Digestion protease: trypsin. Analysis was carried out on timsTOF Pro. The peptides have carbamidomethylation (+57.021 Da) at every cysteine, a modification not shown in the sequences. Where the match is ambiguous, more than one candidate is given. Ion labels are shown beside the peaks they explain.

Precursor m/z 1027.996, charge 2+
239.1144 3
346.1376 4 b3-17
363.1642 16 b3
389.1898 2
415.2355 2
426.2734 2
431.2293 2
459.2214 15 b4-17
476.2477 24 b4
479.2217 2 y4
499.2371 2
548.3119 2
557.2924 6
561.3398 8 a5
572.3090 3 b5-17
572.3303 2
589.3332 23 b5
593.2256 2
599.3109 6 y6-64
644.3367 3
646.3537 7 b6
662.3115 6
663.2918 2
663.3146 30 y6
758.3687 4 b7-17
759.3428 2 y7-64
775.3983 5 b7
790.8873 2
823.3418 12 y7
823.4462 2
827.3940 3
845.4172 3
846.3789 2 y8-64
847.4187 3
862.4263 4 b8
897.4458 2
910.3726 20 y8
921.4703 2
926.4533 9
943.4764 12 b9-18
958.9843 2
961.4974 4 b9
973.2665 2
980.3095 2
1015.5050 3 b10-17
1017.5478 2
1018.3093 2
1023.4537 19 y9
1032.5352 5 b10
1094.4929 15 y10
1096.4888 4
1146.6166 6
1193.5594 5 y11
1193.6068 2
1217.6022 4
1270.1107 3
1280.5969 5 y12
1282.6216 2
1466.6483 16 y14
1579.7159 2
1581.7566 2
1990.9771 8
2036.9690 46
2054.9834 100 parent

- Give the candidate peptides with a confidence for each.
  QAYLIGESVALSCPSGM[Oxidation]QK (confidence 99%)

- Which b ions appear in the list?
  b3, b4, b5, b6, b7, b8, b9 and b10.

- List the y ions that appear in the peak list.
  y4, y6, y7, y8, y9, y10, y11, y12 and y14.